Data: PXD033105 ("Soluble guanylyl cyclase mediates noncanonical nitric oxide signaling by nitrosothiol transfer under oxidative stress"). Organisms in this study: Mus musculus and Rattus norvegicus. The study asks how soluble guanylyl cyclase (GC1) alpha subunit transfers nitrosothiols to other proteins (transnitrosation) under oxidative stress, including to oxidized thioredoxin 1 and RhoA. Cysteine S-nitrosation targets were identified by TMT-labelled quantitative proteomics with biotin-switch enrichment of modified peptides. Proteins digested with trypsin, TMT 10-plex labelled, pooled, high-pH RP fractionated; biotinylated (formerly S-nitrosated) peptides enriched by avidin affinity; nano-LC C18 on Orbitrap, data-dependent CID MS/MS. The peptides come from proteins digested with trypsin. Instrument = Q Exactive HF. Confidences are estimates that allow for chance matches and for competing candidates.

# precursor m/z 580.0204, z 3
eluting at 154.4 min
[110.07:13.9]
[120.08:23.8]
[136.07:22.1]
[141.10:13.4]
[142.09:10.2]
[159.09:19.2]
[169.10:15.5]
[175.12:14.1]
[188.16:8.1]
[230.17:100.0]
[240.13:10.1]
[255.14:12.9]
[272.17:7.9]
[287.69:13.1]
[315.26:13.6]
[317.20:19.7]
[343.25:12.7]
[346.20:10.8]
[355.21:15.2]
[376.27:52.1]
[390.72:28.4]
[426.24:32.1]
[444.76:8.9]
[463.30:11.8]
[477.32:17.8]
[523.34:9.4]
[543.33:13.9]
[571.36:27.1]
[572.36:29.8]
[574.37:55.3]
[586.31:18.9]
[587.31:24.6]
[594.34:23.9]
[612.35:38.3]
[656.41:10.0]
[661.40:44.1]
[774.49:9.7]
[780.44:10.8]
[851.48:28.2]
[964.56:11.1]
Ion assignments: y1 +K[+229.1629] 376.27; y2 +T 477.32; y3 +P 574.37; y3++ 287.69; y4 +S 661.40; y5 +L 774.49; b1 +[+229.1629]-S 317.20; b4 +PPT 612.35; b6 +PA 780.44; b7 +A 851.48; b8 +L 964.56; b4-H2O 594.34; internal-PAA 240.13; whole tag 230.17
Best candidate: [+229.1629]-SPPTPAALLSPTK[+229.1629], confident, 99%
Modified residues: a TMT 6/10/11-plex tag on the N-terminus and a TMT 6/10/11-plex tag on K13 | Monoisotopic mass: 1737.0442 Da | Mass error: -2.8 ppm | Intensity explained: 50% | Cleavages seen: 9 of 12 | Residues whose order the peaks leave open: P2-T4, P5-A6